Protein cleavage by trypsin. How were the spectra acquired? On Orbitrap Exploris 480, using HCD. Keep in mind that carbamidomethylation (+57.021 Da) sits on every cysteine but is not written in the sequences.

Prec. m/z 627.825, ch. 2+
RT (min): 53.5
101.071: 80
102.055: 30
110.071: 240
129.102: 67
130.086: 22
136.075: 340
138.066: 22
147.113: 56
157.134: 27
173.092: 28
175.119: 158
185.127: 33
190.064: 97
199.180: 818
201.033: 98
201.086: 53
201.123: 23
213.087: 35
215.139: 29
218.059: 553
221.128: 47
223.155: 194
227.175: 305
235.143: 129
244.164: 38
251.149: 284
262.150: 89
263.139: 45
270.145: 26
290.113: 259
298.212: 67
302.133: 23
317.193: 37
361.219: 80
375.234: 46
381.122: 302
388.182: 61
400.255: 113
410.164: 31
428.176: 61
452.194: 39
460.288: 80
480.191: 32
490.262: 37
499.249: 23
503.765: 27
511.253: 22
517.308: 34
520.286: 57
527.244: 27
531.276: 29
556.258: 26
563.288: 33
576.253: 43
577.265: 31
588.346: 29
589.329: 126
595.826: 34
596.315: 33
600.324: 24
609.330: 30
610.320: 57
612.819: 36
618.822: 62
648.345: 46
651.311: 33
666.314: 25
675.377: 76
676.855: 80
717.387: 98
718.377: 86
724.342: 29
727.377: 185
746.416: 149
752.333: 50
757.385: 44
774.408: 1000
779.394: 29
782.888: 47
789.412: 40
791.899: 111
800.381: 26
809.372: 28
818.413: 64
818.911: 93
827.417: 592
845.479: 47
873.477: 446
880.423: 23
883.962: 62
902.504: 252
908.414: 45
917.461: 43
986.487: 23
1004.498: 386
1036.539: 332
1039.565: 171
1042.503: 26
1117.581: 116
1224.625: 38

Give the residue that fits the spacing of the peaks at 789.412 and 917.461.
Difference 128.049, in line with glutamine (Q) (residue mass 128.059).

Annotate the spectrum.
y1 at 175.119 | y3 at 375.234 | y4 at 490.262 | y6 at 718.377 | y7 at 789.412 | y8 at 917.461 | y9 at 1004.498 | y10 at 1117.581 | b2 at 251.149 | b8 at 880.423 | y9-H2O at 986.487 | a2 at 223.155 | precursor-H2O²⁺ at 618.822 | Imm-Q at 101.071 | Imm-H at 110.071

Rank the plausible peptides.
#1 HLSQALDDSLR [secure]
Likely interfering peptide: GCYVGQEVVSR (2+), giving b2 at 218.059 | y2 at 262.150 | y3 at 361.219 | b3 at 381.122 | y4 at 460.288 | b4 at 480.191 | y5 at 589.329 | y6 at 717.387 | y7 at 774.408 | y8 at 873.477 | y9 at 1036.539